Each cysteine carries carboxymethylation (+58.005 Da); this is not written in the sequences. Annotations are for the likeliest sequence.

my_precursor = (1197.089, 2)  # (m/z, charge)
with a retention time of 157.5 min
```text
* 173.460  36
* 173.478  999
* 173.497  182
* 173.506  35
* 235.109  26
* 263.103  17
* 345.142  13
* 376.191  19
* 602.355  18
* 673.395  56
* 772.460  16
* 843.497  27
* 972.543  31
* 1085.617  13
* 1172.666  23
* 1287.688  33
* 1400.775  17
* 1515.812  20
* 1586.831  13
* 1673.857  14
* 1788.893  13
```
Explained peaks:
602.355	y_5
673.395	y_6 +A
772.460	y_7 +V
843.497	y_8 +A
972.543	y_9 +E
1085.617	y_10 +I
1172.666	y_11 +S
1287.688	y_12 +D
1400.775	y_13 +L
1515.812	y_14 +D
1586.831	y_15 +A
1673.857	y_16 +S
1788.893	y_17 +D
263.103	b_2 +DF
376.191	b_3 +L
235.109	a_2
345.142	int TQD
Match: DFLTQDSADLDSIEAVANEVLK
Certainty: 99%
Lower-ranked matches: none
Mods: none
Chemical formula: C103H165N25O40
Calculated mass: 2392.1646 Da
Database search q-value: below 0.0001
Measured neutral mass: 2392.163 Da
Residues whose order the peaks leave open: D1-F2, T4-Q5, N18-K22

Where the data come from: Sample: Sus scrofa. Conditions of this sample: material: vocal fold; treatment: native (not decellularized). Proteins were digested with trypsin. Instrument of acquisition: Orbitrap Fusion.